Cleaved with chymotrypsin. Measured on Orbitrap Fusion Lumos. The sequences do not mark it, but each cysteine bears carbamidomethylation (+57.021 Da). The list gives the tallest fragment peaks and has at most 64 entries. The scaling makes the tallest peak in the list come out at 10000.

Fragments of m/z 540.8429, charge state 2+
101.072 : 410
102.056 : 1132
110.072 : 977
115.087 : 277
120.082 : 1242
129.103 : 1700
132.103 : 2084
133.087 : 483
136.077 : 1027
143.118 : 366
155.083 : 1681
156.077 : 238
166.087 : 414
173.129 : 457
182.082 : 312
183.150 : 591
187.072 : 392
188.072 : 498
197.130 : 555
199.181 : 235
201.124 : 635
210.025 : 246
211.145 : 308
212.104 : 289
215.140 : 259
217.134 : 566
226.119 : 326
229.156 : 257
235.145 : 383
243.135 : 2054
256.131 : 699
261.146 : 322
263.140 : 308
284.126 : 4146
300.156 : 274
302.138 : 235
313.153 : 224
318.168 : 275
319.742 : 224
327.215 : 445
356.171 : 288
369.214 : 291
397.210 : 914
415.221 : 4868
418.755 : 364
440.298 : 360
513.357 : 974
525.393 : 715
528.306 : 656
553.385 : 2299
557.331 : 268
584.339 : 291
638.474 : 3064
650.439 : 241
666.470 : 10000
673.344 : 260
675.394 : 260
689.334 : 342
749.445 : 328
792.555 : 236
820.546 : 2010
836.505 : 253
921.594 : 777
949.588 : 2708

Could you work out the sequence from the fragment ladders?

For precursor m/z 540.8429 and charge 2+: neutral mass 1079.671 Da.

Reading the y ions from the C-terminus, with water plus a proton (19.018) as the start:
y1 132.103: +113.085 = L/I
y2 261.146: +129.043 = E
y3 318.168: +57.022 = G
y4 415.221: +97.053 = P
y5 528.306: +113.085 = L/I
Delta mass, final y ion to intact peptide (MH+): 552.37 = residues left unassigned

b ions, from the N-terminus, starting at a proton (1.007):
b? 327.215: +326.208 = residues left unassigned
b? 440.298: +113.083 = L/I
b? 553.385: +113.087 = L/I
b? 666.470: +113.085 = L/I
b? 820.546: +154.076 = a gap consistent with G + P
b? 949.588: +129.042 = E
Last b -> MH+ - H2O (whole peptide): 113.08 = L/I

So far the sequence reads [326.208]LLLPGEL, with masses in place of the unread parts. Leu and Ile weigh the same, so both are written L.

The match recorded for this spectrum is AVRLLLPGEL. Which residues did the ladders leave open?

Gap 326.208 -> AVR (326.207)
The peptide's calculated mass is 1079.670 Da.

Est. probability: 99%
Annotated peaks: 102.056 is immonium E | 132.103 is y1 | 143.118 is a2 | 155.083 is internal PG | 183.150 is internal LP-CO | 187.072 is internal GE | 211.145 is internal LP | 243.135 is y2-H2O | 261.146 is y2 | 284.126 is internal PGE | 300.156 is y3-H2O | 318.168 is y3 | 327.215 is b3 | 397.210 is y4-H2O | 415.221 is y4 | 440.298 is b4 | 525.393 is a5 | 528.306 is y5 | 553.385 is b5 | 638.474 is a6 | 666.470 is b6 | 792.555 is a8 | 820.546 is b8 | 921.594 is a9 | 949.588 is b9